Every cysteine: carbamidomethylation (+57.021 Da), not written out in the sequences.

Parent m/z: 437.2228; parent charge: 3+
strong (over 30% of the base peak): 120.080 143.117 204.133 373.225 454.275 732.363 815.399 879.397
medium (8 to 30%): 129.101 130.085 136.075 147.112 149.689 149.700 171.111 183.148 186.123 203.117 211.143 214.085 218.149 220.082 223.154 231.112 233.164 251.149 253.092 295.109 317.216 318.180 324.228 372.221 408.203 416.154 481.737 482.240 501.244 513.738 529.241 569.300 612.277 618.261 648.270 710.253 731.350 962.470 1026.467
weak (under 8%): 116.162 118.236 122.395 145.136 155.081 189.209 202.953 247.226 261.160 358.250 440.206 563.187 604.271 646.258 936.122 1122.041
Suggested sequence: IGLFM(ox)YDHLGK
Assignment confidence: 99%
PTMs: oxidation on M5; Calculated mass: 1308.6536 Da; Precursor error: -5.4 ppm; Cleavages seen: 9 of 10
Annotated peaks: {"120.080": "immonium F", "129.101": "y1-H2O+", "130.085": "y1-NH3+", "136.075": "immonium Y", "143.117": "a2+", "147.112": "y1+", "171.111": "b2+", "186.123": "y2-H2O+", "204.133": "y2+", "223.154": "int HL-CO", "233.164": "int LF-CO", "251.149": "int HL", "253.092": "int DH", "261.160": "int LF", "295.109": "int FM(ox)", "317.216": "y3+", "318.180": "int GLF", "408.203": "y7-CH4SO++", "416.154": "int YDH", "440.206": "y7++", "454.275": "y4+", "481.737": "y8-CH4SO++", "482.240": "y8-CH4SO++ isotope", "513.738": "y8++", "529.241": "int YDHL", "563.187": "int M(ox)YDH", "569.300": "y5+", "732.363": "y6+", "815.399": "y7-CH4SO+", "879.397": "y7+", "962.470": "y8-CH4SO+", "1026.467": "y8+"}

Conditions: Cleavage enzyme: trypsin. Instrument and fragmentation method: Orbitrap Fusion Lumos, HCD.